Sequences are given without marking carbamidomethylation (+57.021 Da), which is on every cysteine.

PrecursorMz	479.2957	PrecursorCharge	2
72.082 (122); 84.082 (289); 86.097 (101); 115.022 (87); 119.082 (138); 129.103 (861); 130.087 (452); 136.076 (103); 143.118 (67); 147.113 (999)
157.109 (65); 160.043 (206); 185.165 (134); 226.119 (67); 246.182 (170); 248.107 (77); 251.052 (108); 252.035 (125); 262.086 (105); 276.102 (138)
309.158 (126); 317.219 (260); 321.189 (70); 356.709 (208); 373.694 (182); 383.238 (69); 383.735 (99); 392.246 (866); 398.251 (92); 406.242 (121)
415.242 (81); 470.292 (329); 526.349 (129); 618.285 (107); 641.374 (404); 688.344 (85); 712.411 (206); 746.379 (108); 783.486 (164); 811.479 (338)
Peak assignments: y1 (147.113), y2 (246.182), y3 (317.219), b3 (398.251), b4 (526.349), b5 (641.374), b5 2+ (321.189), b6 (712.411), b6 2+ (356.709), b7 (811.479), b7 2+ (406.242), y1-H2O (129.103), y1-NH3 (130.087), a7 (783.486), p-H2O 2+ (470.292), imm V (72.082), imm K-NH3 (84.082), imm L/I (86.097)
Potential peptides:
1. RQIKDAVK (99%)
Modified residues: none; Chemical formula: C41H76N14O12; Monoisotopic mass: 956.5767 Da; Precursor mass error: +0.1 ppm; Explained intensity: 63%; Bonds covered: 5 of 7; Measured neutral mass: 956.577 Da

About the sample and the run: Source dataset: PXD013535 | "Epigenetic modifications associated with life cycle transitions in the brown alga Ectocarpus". Biological source: Ectocarpus siliculosus. The sample: strain: Ec32; material: histones from isolated nuclei; extract: acid-extracted histones, SDS-PAGE gel band, protease digest. The digest was prepared with trypsin. How were the spectra acquired? On Q Exactive HF-X, using HCD.